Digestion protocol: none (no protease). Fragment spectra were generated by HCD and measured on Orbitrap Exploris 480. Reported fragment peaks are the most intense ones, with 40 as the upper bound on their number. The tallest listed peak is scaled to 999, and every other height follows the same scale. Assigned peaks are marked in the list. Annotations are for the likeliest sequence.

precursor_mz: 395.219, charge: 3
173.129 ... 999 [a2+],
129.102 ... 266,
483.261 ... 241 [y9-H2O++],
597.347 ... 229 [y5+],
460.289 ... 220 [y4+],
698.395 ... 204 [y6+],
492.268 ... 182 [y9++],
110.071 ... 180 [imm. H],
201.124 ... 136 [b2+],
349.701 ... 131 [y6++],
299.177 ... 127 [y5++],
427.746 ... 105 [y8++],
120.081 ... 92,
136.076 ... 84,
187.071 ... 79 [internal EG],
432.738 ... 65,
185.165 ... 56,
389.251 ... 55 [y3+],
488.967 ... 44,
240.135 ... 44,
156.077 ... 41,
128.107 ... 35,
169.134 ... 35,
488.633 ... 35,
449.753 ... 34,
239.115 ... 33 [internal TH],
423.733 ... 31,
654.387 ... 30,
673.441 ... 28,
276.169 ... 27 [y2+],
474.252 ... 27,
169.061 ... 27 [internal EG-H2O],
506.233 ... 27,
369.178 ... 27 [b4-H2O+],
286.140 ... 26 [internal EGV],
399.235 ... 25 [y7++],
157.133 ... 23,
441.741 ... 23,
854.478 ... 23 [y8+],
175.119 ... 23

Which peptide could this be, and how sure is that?
SIEGVTHALRT [very high, 99%]